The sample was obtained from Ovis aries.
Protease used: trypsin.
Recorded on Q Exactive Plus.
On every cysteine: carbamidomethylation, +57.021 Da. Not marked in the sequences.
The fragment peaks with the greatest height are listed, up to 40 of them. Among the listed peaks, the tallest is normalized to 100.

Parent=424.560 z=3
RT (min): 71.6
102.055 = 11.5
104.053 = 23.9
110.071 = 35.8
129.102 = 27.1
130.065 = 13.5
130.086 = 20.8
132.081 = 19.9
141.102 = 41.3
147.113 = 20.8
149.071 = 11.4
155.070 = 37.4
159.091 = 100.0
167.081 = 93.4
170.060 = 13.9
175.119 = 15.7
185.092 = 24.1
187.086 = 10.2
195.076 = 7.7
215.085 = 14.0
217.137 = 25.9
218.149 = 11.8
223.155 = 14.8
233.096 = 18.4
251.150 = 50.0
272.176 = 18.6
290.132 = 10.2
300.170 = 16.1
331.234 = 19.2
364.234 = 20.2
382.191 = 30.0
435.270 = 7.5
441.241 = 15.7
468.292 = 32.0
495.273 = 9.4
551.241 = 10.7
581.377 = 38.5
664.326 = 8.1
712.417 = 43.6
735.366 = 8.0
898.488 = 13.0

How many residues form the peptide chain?
Peptide length = 10 residues.

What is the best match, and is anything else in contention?
EMLWMLHLAK
Posterior probability: 0.99

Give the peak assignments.
* 102.055 = a1
* 104.053 = Imm-M
* 110.071 = Imm-H
* 129.102 = y1-H2O
* 130.086 = y1-NH3
* 147.113 = y1
* 159.091 = Imm-W
* 218.149 = y2
* 223.155 = internal-LH-CO
* 233.096 = a2
* 251.150 = internal-LH
* 300.170 = y7+++
* 331.234 = y3
* 364.234 = internal-LHL
* 382.191 = internal-MLH
* 435.270 = internal-LHLA
* 441.241 = y7-NH3++
* 468.292 = y4
* 495.273 = internal-MLHL
* 581.377 = y5
* 712.417 = y6
* 898.488 = y7